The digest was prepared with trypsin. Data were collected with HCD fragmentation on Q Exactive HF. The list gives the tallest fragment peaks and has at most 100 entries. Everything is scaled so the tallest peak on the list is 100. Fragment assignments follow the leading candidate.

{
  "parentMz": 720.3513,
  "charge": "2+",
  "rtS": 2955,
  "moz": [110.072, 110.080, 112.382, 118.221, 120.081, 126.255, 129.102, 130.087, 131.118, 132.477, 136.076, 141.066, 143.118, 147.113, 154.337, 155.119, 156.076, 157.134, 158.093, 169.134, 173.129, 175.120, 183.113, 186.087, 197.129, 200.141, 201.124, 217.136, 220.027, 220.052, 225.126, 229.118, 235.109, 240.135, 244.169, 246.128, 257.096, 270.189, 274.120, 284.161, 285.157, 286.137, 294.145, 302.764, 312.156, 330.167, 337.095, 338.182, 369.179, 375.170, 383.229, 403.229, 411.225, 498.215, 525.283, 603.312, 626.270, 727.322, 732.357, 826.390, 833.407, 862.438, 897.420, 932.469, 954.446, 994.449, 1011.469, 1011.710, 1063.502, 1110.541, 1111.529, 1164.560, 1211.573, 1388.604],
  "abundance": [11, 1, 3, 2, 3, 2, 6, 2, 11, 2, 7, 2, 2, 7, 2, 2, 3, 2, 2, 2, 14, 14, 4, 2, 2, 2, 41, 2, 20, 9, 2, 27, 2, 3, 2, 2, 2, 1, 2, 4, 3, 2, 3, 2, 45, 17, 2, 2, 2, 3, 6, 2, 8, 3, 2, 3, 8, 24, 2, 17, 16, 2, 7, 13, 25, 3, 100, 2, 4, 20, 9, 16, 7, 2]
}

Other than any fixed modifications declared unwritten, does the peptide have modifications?
Yes, it is modified: carbamidomethylation on C11.

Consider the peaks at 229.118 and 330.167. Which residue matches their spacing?
That is a gap of 101.049, so it matches threonine (T) (residue mass 101.048).

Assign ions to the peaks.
{"136.076": "Y immonium", "158.093": "y1-17", "175.120": "y1", "186.087": "GGA internal", "201.124": "a2", "229.118": "b2", "285.157": "VGGA internal", "312.156": "b3-18", "330.167": "b3", "338.182": "y2", "411.225": "b4-18", "498.215": "y3", "626.270": "y4", "727.322": "y5", "826.390": "y6", "897.420": "y7", "954.446": "y8", "994.449": "y9-17", "1011.469": "y9", "1110.541": "y10", "1211.573": "y11"}

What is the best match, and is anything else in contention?
DLTVGGAVTQC[Carbamidomethyl]YR (near certain)

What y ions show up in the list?
y1, y2, y3, y4, y5, y6, y7, y8, y9, y10 and y11.

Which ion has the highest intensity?
m/z 1011.469 is identified as y9, representing the last 9 residues (GGAVTQCYR), charge 1+.

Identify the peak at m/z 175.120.
What appears at m/z 175.120 is y1, namely the last residue (R), charge 1+.